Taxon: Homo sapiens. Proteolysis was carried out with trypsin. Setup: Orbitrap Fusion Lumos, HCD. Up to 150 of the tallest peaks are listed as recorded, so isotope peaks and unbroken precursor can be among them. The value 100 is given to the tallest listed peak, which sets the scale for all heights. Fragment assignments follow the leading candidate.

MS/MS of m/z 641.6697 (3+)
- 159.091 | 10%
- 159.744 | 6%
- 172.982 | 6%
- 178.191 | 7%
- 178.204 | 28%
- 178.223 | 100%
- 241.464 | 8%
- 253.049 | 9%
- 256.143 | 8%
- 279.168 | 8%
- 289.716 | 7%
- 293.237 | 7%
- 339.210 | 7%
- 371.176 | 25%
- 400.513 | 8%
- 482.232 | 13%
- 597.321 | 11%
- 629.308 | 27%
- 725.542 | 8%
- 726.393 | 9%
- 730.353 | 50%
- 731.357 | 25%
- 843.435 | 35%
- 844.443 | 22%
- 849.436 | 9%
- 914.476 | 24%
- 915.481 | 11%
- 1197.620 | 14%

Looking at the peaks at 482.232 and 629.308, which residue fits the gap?
A gap of 147.076 fits phenylalanine (F), residue mass 147.068.

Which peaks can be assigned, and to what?
159.091 = imm(W), 371.176 = b3+, 482.232 = y4+, 597.321 = b9++, 629.308 = y5+, 726.393 = b5+, 730.353 = y6+, 731.357 = y6+ M+1, 843.435 = y7+, 844.443 = y7+ M+1, 914.476 = y8+, 915.481 = y8+ M+1, 1197.620 = y10+

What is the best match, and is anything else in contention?
C[+57.0215]PLLK[+114.0429]PWALTFSYGR
ID confidence: very strong, 99%

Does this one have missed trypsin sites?
The peptide contains none.

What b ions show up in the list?
b3, b5 and b9.

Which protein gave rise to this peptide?
Fructose-bisphosphate aldolase A (ALDOA, P04075), residues 290 to 304.